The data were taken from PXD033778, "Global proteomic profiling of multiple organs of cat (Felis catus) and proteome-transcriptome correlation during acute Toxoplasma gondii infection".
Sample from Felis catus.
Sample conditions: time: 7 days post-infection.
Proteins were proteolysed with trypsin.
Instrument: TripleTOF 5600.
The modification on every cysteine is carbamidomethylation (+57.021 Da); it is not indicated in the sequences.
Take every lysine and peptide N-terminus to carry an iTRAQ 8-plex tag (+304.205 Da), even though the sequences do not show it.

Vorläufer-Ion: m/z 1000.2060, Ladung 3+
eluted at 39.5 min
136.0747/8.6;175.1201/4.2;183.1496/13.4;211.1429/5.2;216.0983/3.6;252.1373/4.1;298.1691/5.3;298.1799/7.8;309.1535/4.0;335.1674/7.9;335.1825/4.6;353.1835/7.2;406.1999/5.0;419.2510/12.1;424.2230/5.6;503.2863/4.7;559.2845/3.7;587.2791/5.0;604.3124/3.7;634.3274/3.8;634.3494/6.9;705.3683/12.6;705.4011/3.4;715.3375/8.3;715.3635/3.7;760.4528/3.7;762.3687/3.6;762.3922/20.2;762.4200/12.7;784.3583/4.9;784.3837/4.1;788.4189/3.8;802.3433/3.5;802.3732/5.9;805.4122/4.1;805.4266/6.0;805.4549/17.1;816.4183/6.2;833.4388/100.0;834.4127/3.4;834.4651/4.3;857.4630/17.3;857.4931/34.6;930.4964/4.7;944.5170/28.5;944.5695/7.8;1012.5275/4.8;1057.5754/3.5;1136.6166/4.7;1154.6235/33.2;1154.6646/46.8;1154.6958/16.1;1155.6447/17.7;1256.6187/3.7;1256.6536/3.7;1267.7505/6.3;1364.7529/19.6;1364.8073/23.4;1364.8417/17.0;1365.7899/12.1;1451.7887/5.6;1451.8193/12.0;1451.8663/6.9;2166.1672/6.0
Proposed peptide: NTNAGAPPGTAYQSPLPLSPGSLSAVAR
Conf.: almost certain
Mods: only the fixed ones | Elemental formula: C124[13C]7H212N37[15N]O42 | Theoretical neutral mass: 2997.5827 Da | Error: +4.5 ppm | Intensity explained: 53% | Organism: Felis catus | Observed mass: 2997.596 Da | Order taken from the database: T2-N3, A4-G5, P8-A11, Y12-Q13, P17-L18, P20-L23, S24-A27
Labelled peaks: [(136.0747, "immonium Y"), (175.1201, "y1"), (183.1496, "internal PL-CO"), (211.1429, "internal PL"), (216.0983, "internal TN"), (353.1835, "internal PPGT"), (419.2510, "b1"), (424.2230, "internal PPGTA"), (503.2863, "y5"), (587.2791, "internal PPGTAY"), (634.3494, "b3"), (762.3922, "b5"), (816.4183, "b6-NH3"), (833.4388, "b6"), (857.4931, "y9"), (930.4964, "b7"), (944.5170, "y10"), (1154.6646, "y12"), (1256.6536, "b11"), (1267.7505, "y13"), (1364.8073, "y14"), (1451.8193, "y15"), (2166.1672, "y22")]